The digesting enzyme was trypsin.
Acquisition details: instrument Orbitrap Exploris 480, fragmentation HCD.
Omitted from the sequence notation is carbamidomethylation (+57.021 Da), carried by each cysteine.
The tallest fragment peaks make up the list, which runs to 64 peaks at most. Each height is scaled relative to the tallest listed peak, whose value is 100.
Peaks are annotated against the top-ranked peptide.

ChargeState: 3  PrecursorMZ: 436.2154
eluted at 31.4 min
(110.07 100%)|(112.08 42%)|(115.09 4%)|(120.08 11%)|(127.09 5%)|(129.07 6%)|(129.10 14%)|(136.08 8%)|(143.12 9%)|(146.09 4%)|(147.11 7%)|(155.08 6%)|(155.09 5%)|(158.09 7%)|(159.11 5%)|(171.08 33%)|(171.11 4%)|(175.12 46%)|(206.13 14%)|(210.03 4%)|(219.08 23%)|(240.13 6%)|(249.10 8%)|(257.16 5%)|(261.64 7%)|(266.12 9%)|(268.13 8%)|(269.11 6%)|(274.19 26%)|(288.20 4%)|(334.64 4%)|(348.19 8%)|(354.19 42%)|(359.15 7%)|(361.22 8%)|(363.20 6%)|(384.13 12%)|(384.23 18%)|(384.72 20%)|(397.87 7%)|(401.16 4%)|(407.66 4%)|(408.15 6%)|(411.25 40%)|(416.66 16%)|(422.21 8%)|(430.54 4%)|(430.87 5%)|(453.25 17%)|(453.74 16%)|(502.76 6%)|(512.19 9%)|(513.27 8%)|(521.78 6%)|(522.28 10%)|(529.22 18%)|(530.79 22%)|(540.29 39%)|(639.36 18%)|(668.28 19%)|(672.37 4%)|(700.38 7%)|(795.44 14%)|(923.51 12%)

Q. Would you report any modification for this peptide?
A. Yes, it bears formylation on K5.

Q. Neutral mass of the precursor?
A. Computed: 1305.624 Da. Method: (m/z − 1.00728) × 3.

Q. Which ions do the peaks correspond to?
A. H immonium 110.07 | y1-NH3 158.09 | y1 175.12 | y3++ 206.13 | a2 219.08 | y2-NH3 257.16 | y4-H2O++ 261.64 | internal HQ 266.12 | internal MH 269.11 | y2 274.19 | b5++ 334.64 | y8+++ 354.19 | b3 384.13 | y9+++ 397.87 | y3 411.25 | internal HQK[Formyl] 422.21 | prec-NH3+++ 430.54 | prec-NH3+++ iso1 430.87 | y7-H2O++ 453.25 | y7-NH3++ 453.74 | b4 512.19 | internal QK[Formyl]VE 513.27 | y8-H2O++ 521.78 | y4-H2O 522.28 | y8++ 530.79 | y4 540.29 | y5 639.36 | b5 668.28 | y6 795.44 | y7 923.51

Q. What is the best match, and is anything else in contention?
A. DMHQK[Formyl]VEHVR
Reliability: probable